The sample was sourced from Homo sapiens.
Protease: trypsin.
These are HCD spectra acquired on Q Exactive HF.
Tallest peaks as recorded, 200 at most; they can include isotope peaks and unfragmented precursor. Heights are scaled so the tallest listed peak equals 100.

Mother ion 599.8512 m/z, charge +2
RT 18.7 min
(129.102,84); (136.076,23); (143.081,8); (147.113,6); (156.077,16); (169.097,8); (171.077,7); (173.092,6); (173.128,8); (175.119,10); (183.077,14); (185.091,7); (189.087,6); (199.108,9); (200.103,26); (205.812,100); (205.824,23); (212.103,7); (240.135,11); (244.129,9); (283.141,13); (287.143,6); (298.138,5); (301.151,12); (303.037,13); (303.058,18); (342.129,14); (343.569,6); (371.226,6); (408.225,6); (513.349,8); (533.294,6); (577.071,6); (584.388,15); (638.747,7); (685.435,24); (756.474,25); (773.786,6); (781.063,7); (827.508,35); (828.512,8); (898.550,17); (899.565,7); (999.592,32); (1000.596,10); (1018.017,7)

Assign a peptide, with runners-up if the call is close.
AQTAAATAPRIK, 99%

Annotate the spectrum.
147.113 y1 +K, 513.349 y4 +PRI, 584.388 y5 +A, 685.435 y6 +T, 756.474 y7 +A, 827.508 y8 +A, 898.550 y9 +A, 999.592 y10 +T, 200.103 b2 +AQ, 301.151 b3 +T, 129.102 y1-H2O, 183.077 b2-NH3, 283.141 b3-H2O, 244.129 int. TAA, 828.512 y8 isotope, 1000.596 y10 isotope

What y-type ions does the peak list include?
y1, y4, y5, y6, y7, y8, y9 and y10.

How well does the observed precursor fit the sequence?
The m/z should be 599.8488 in theory, so the error is +4.1 ppm.